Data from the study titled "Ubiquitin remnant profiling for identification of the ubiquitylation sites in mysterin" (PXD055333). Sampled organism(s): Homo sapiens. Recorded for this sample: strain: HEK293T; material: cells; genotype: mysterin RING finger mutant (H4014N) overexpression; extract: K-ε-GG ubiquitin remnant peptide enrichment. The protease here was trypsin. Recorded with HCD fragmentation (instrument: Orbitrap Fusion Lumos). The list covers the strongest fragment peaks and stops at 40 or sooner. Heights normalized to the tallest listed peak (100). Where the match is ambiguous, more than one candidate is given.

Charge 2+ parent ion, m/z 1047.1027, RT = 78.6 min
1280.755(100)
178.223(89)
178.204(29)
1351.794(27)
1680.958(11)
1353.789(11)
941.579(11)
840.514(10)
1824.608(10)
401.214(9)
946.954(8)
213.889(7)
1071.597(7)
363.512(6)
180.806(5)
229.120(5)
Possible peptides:
* EVIASK[+114.0429]APLETPTQLLLR (good)
Modified residues: a diglycine remnant of ubiquitin on K6
Elemental formula: C93H161N25O29
Theoretical neutral mass: 2092.1892 Da
Bonds covered: 5 of 17
Source protein: Pleckstrin homology domain-containing family H member 3 (PLEKHH3, Q7Z736)
Position in protein: 196-213
Taxon: Homo sapiens
Precursor neutral mass: 2092.191 Da
Residues the ladder does not order: E1-V2, I3-A4, S5-K6, P8-E10, T11-R18
Explained peaks:
| m/z | ion |
|---|---|
| 941.58 | y8 |
| 1280.76 | y11 |
| 1351.79 | y12 |
| 1680.96 | y14 |
| 229.12 | b2 |
| 401.21 | internal ASK[+114.0429] |